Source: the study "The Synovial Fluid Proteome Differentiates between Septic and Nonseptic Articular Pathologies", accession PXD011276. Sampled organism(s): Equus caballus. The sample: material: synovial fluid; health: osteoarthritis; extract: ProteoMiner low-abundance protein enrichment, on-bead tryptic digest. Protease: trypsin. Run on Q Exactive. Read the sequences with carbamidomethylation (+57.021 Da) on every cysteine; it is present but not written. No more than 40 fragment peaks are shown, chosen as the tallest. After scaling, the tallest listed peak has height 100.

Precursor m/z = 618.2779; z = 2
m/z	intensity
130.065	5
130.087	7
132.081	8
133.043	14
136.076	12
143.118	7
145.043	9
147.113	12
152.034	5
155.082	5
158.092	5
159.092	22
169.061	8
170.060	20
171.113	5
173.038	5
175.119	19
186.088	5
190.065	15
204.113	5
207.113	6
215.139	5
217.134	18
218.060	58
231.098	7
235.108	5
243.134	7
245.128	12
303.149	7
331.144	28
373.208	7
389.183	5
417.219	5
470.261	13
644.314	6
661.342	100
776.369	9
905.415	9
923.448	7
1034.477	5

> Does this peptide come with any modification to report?
No.

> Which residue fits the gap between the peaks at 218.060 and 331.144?
Delta = 113.084; match: leucine or isoleucine (L/I) (residue mass 113.084).

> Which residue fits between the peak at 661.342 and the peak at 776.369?
The difference is 115.027, which corresponds to aspartate (D), residue mass 115.027.

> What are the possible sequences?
{"CGLEDPFNQR": "confident"}

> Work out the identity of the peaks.
175.119 [y1] | 417.219 [y3] | 661.342 [y5] | 776.369 [y6] | 905.415 [y7] | 218.060 [b2] | 331.144 [b3] | 158.092 [y1-17] | 644.314 [y5-17] | 133.043 [a1] | 190.065 [a2] | 303.149 [a3] | 143.118 [int GL-28] | 171.113 [int GL] | 215.139 [int LE-28] | 217.134 [int PF-28] | 243.134 [int LE] | 245.128 [int PF]

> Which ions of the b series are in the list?
b2 and b3.

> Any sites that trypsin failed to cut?
Count: 0.

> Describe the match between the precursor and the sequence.
Taking 618.2773 as the calculated m/z, the error equals +1.0 ppm.